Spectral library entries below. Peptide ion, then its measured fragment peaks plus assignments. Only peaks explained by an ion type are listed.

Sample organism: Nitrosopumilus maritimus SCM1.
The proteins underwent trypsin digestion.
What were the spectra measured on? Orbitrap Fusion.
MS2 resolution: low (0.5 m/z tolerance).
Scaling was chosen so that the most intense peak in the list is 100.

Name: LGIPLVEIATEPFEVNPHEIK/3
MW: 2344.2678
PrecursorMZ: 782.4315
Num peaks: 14
260.21 43 y2
284.21 41 b3
526.30 42 y4
605.37 64 y10^2
623.40 100 y5
624.39 36 y5 isotope
737.46 94 y6
835.50 40 b8
836.47 99 y7
876.97 31 y15^2
926.92 27 y16^2
1032.02 28 y18^2
1209.64 87 y10
1510.82 26 y13
Est. probability: 99%

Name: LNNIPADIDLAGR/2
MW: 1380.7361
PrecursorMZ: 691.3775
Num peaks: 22
200.15 5 a2
211.15 2 b2-NH3
228.16 21 b2
314.24 2 a3
324.22 2 b3-H2O
325.20 5 b3-NH3
342.22 37 b3
416.29 5 y4
427.29 10 a4
455.28 6 b4
464.29 4 y9^2
531.38 2 y5
644.43 4 y6
645.44 1 y6 isotope
812.51 12 y8-H2O
830.51 3 y8
927.55 100 y9
928.54 46 y9 isotope
1040.63 3 y10
1041.65 2 y10 isotope
1154.66 4 y11
1155.73 2 y11 isotope
Est. probability: 99%

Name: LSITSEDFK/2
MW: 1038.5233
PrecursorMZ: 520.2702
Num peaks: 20
120.18 7 imm(F)
129.17 12 y1-H2O
147.19 11 y1
173.18 52 a2
183.20 7 b2-H2O
201.20 38 b2
294.32 32 y2
296.28 12 b3-H2O
392.34 7 y3-NH3
409.32 11 y3
463.89 36 y8^2
538.38 7 y4
625.44 35 y5
626.38 11 y5 isotope
726.42 100 y6
727.41 39 y6 isotope
839.51 56 y7
840.50 30 y7 isotope
926.54 66 y8
927.48 41 y8 isotope
Est. probability: 99%

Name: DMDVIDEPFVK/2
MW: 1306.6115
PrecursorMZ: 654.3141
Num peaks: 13
120.17 66 imm(F)
129.18 92 y1-H2O
147.21 32 y1
219.14 81 a2
247.13 78 b2
362.19 91 b3
461.28 32 b4
490.39 61 y4
734.44 55 y6
735.42 33 y6 isotope
847.53 100 y7
848.51 47 y7 isotope
1061.58 45 y9
Est. probability: 99%